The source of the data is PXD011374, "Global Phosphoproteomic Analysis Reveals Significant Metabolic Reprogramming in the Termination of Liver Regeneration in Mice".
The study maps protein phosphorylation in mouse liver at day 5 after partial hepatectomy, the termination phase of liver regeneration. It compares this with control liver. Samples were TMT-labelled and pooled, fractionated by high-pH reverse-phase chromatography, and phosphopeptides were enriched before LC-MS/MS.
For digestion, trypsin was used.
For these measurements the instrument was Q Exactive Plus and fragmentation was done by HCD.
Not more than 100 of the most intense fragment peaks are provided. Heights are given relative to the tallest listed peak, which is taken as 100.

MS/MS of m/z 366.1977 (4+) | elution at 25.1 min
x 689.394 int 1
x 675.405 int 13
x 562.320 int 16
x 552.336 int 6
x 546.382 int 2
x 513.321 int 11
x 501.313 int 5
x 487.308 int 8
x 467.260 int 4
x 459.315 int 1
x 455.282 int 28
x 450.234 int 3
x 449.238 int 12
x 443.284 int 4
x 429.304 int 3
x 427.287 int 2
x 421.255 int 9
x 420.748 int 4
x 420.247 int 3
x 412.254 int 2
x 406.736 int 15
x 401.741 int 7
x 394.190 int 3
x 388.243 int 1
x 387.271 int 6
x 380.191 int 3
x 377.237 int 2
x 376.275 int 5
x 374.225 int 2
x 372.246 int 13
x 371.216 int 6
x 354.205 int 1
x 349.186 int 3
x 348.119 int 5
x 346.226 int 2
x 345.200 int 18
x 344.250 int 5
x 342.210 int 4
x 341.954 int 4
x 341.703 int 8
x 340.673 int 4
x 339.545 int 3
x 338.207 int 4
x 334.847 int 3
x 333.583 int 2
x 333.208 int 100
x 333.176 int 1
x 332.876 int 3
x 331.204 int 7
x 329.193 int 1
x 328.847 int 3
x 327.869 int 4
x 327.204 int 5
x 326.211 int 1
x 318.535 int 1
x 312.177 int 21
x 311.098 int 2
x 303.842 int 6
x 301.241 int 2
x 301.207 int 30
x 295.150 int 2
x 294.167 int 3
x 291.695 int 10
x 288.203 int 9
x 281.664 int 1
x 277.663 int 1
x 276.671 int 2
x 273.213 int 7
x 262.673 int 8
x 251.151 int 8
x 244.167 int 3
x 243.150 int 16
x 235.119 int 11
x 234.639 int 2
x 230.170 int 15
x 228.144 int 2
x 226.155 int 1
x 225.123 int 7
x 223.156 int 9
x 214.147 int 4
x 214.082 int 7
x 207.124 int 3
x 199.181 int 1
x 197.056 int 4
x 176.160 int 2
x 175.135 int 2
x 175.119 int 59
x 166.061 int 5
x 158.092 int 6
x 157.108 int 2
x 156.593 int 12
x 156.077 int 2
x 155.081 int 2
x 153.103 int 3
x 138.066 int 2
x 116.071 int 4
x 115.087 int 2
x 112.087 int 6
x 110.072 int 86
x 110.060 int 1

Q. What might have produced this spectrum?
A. (tmt)-AAT(ph)PHLLHHR
ID confidence: very high, 99%

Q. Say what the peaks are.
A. immonium H 110.072; immonium R-17 112.087; y2(2+) 156.593; y1-18 157.108; y1-17 158.092; y1 175.119; int. PH-28 207.124; int. HL-28 223.156; y3(2+) 225.123; whole tag 230.170; int. PH 235.119; int. HL 251.151; a1 273.213; y4(2+) 281.664; y2-18 294.167; y2-17 295.150; b1 301.207; y7(3+) 303.842; y2 312.177; y5(2+) 338.207; parent-98(4+) 341.703; parent-98(4+)+i 341.954; a2 344.250; b5-98(2+) 345.200; b2 372.246; b5(2+) 394.190; b6-98(2+) 401.741; y6(2+) 406.736; y3 449.238; b3-98 455.282; b4-98 552.336; y4 562.320; y5 675.405; b5-98 689.394

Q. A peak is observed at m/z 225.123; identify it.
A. m/z 225.123 is labelled y3(2+), which refers to the last 3 residues (HHR), charge 2+.